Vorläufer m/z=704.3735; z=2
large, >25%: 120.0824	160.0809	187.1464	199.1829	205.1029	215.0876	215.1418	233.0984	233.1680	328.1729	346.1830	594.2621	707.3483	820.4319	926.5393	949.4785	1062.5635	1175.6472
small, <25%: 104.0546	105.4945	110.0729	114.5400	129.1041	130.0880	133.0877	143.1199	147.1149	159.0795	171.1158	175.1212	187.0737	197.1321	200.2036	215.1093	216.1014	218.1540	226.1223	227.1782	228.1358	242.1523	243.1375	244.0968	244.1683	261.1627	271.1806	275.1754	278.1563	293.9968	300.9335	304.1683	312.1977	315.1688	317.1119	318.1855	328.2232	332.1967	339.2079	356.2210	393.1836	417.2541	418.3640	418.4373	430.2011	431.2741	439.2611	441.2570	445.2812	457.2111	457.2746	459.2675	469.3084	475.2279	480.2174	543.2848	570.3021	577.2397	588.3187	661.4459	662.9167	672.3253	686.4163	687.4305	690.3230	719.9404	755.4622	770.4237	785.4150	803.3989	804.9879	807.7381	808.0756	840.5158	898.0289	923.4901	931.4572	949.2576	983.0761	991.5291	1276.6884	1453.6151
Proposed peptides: {"MTLLEILNSDMK": "99%"}
Modifications: none
Elemental formula: C60H106N14O20S2
Theoretical neutral mass: 1406.7149 Da
Precursor mass error: +12.4 ppm
Bonds covered: 11 of 11
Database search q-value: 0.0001
Protein: GatB/YqeY domain-containing protein (C122C_0576, A0A9Q3SWI0)
Matched peaks:
m/z 147.1149: y1+
m/z 278.1563: y2+
m/z 393.1836: y3+
m/z 480.2174: y4+
m/z 594.2621: y5+
m/z 707.3483: y6+
m/z 820.4319: y7+
m/z 949.4785: y8+
m/z 1062.5635: y9+
m/z 1175.6472: y10+
m/z 588.3187: y10++
m/z 1276.6884: y11+
m/z 233.0984: b2+
m/z 346.1830: b3+
m/z 459.2675: b4+
m/z 129.1041: y1-H2O+
m/z 130.0880: y1-NH3+
m/z 577.2397: y5-NH3+
m/z 690.3230: y6-NH3+
m/z 803.3989: y7-NH3+
m/z 931.4572: y8-H2O+
m/z 215.0876: b2-H2O+
m/z 328.1729: b3-H2O+
m/z 441.2570: b4-H2O+
m/z 570.3021: b5-H2O+
m/z 205.1029: a2+
m/z 318.1855: a3+
m/z 431.2741: a4+
m/z 187.1464: int. TL-CO
m/z 197.1321: int. TL-H2O
m/z 199.1829: int. LL-CO
m/z 215.1418: int. TL
m/z 227.1782: int. LL
m/z 228.1358: int. LN
m/z 243.1375: int. LE
m/z 315.1688: int. LNS
m/z 317.1119: int. NSD
m/z 356.2210: int. LLE
m/z 430.2011: int. LNSD
m/z 469.3084: int. LLEI
m/z 104.0546: imm. M

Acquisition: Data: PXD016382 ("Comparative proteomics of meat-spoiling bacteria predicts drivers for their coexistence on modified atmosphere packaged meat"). Experimental condition: material: bacterial cells; medium: meat simulation medium; time: exponential growth phase. Digestion: trypsin. Fragmentation by HCD; spectra measured on Q Exactive HF-X.